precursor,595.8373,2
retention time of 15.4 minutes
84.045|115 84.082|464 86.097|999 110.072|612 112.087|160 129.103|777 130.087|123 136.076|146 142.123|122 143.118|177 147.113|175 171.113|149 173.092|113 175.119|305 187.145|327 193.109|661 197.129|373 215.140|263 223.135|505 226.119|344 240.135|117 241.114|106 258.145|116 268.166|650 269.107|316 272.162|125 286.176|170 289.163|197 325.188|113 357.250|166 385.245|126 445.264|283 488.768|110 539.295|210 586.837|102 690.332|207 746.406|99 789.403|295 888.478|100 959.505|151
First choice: ITAVVFDRGGR (0.99)
Elemental formula: C52H87N17O15
Calculated mass: 1189.6568 Da
Share of listed intensity explained: 55%
Cleavages seen: 7 of 10
Organism: Nitrospira moscoviensis
Residues the ladder does not order: V5-D7
Peak annotations: y1 (175.12), y3 (289.16), y4 (445.26), y9++ (488.77), y10++ (539.30), b2 (215.14), b3 (286.18), b4 (385.25), b7 (746.41), y6-NH3 (690.33), y7-NH3 (789.40), y8-NH3 (888.48), y9-NH3 (959.51), b2-H2O (197.13), b3-H2O (268.17), a2 (187.15), a4 (357.25), prec-H2O++ (586.84), int AV-CO (143.12), int AV (171.11), int TA (173.09), int TAV (272.16), Imm-L/I (86.10), Imm-R-NH3 (112.09)

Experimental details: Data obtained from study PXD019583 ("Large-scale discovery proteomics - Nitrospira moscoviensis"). The sample was prepared from Nitrospira moscoviensis. Sample details: strain: M-1; genome: NZ_CP011801.1; material: cells; medium: NOB mineral salts medium with nitrite; setting: membrane bioreactor, steady state; extract: membrane protein fraction (DDM solubilised). The proteins underwent trypsin digestion. Instrument = Q Exactive.